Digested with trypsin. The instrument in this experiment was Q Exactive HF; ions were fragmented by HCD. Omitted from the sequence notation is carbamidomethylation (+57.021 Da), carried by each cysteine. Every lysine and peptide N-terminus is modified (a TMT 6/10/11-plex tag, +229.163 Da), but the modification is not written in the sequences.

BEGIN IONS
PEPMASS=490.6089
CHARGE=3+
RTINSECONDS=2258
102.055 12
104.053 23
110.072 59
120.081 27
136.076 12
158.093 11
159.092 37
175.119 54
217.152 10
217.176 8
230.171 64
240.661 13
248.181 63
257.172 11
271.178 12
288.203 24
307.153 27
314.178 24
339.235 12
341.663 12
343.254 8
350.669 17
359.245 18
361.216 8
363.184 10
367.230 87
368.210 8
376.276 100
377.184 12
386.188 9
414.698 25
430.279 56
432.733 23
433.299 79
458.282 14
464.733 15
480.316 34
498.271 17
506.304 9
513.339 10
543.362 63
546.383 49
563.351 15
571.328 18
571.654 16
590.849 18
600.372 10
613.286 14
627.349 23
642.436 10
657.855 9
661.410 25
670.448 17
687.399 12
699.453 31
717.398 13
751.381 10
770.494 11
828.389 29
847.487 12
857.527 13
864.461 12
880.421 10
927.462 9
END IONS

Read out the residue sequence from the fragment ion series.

The precursor has m/z 490.6089 and charge 3+, which gives a neutral mass of 1468.805 Da.

y series, C-terminal residue first, counted from water plus a proton (19.018):
y1 175.119: +156.101 = R
y2 288.203: +113.084 = L/I
y3 359.245: +71.042 = A
y4 430.279: +71.034 = A
y5 543.362: +113.083 = L/I
y6 642.436: +99.074 = V
y7 699.453: +57.017 = G
y8 770.494: +71.041 = A
y9 857.527: +87.033 = S
From the last y ion to the intact peptide (MH+): 612.29 = a gap of unknown composition

b ladder (N-terminus first), start = proton (1.007):
b1 367.230: +366.223 = H with the terminal +229.16
b2 498.271: +131.041 = M
b? 828.389: +330.118 = a gap of unknown composition
b? 927.462: +99.073 = V

From b 498.271, y 857.527 and the neutral mass: 115.02 = tentatively D

What the steps support is HM[115.02 Da]SAGVLAALR; they leave the rest open. L is written for L/I.

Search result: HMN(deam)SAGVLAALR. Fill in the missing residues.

115.02: N(deam), 115.027 by calculation
Peptide mass: 1468.802 Da (calculated).

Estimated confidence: 99%
What each peak is: b1 at 367.23, cleaved tag at 230.17, y5 at 543.36, immonium H at 110.07, y4 at 430.28, y1 at 175.12, y7 at 699.45, b6 at 828.39, b3 2+ at 307.15, b6 2+ at 414.70, y2 at 288.20, immonium M at 104.05, y3 at 359.25, b4 2+ at 350.67, b2 at 498.27, y9 at 857.53, y2-NH3 at 271.18, b4-H2O 2+ at 341.66, a1 at 339.24, b5-H2O 2+ at 377.18, y8 at 770.49, y1-NH3 at 158.09, y6 at 642.44, b7 at 927.46, b5 2+ at 386.19